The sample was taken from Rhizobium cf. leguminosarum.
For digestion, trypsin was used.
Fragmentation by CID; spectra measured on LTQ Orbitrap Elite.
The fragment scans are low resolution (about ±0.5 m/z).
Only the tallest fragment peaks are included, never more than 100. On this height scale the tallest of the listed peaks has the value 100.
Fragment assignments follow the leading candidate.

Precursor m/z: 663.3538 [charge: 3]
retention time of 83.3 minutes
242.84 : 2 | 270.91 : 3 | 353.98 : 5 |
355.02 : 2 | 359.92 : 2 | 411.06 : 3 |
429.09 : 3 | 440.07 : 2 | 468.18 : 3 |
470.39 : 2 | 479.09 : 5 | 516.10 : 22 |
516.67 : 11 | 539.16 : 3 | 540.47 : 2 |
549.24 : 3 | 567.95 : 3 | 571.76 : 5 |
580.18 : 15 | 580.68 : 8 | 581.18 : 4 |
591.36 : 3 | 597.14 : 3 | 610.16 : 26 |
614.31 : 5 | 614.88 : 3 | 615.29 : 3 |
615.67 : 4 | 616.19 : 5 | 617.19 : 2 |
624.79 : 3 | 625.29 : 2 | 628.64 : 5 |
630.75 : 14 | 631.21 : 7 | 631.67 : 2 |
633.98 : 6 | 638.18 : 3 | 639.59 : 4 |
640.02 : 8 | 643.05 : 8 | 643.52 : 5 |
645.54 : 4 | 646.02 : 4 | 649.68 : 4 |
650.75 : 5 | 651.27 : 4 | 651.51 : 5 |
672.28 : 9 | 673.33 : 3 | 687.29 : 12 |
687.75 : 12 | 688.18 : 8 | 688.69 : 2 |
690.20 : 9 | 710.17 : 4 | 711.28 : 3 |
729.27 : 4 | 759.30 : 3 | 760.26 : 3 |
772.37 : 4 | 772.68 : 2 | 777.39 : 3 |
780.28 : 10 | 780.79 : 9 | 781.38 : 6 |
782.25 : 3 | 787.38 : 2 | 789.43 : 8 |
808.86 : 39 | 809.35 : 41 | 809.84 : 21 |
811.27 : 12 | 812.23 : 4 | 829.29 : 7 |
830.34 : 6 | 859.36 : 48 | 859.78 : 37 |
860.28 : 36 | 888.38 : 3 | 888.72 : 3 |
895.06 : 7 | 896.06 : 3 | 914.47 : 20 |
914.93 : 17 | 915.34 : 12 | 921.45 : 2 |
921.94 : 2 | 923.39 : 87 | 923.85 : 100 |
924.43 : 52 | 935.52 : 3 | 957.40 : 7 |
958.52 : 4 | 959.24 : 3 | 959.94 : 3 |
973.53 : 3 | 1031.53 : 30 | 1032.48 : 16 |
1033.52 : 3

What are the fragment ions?
y9(2+): 516.10
y10(2+): 580.18
y11(2+): 630.75
y6: 672.28
y6+i: 673.33
y12(2+): 687.29
y13(2+): 780.28
y7: 787.38
y14(2+): 809.35
y15(2+): 859.36
y17-H2O(2+): 914.47
y17(2+): 923.85
y9: 1031.53
y9+i: 1032.48

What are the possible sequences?
AAGATGWLTKPFDPESLVK 99%

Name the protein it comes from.
Two-component system response regulator (A4A59_14475, A0A154ILB0, Rhizobium leguminosarum), residues 96 to 114 (other genes whose proteins hold it: 6).

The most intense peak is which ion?
m/z 923.85, ion y17(2+), the last 17 residues (GATGWLTKPFDPESLVK), charge 2+.

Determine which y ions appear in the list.
y6, y7, y9, y10, y11, y12, y13, y14, y15 and y17.